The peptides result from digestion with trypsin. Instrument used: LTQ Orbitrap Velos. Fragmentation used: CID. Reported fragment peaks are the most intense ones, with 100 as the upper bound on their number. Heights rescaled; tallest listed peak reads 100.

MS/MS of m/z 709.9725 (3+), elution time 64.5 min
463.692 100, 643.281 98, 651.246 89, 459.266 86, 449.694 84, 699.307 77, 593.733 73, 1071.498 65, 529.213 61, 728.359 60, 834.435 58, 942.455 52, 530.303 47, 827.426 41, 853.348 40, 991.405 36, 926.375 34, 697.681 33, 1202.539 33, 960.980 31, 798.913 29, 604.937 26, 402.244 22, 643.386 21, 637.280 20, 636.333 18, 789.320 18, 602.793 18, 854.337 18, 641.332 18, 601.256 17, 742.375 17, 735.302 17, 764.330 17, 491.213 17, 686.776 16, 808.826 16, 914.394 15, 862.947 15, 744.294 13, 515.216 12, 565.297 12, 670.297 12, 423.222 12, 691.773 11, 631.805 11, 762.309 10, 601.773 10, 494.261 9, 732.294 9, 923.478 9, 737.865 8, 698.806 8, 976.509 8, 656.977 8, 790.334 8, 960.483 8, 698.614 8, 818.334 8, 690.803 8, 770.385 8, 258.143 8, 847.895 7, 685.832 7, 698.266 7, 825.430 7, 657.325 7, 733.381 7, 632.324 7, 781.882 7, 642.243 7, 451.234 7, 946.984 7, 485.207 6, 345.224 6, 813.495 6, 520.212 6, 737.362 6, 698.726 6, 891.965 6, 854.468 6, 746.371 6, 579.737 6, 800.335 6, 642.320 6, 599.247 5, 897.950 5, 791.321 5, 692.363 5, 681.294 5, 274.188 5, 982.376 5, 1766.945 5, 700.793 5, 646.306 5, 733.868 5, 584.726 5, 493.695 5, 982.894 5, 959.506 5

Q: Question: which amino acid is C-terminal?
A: That is lysine (K).

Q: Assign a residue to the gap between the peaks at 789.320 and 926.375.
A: They sit 137.055 apart, and that matches histidine (H) (residue mass 137.059).

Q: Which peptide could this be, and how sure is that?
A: AEDRQ[+0.9840]MGHMEDVSFAFEK
Match confidence: 95%

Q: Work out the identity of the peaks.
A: 463.692 is b8 2+; 643.281 is y16 3+; 651.246 is b11 2+; 593.733 is b10 2+; 1071.498 is y9; 529.213 is b9 2+; 728.359 is y6; 942.455 is y8; 827.426 is y7; 853.348 is b15 2+; 991.405 is b17 2+; 926.375 is b8; 1202.539 is y10; 604.937 is y15 3+; 789.320 is b7; 641.332 is y5; 601.256 is b5; 764.330 is y13 2+; 808.826 is b14-H2O 2+; 744.294 is b13 2+; 670.297 is y11 2+; 423.222 is y3; 691.773 is b12-H2O 2+; 601.773 is y10 2+; 494.261 is y4; 732.294 is b6; 698.806 is y12 2+; 258.143 is y2-H2O; 642.243 is b11-H2O 2+; 520.212 is b9-H2O 2+; 584.726 is b10-H2O 2+; 982.894 is b17-NH3 2+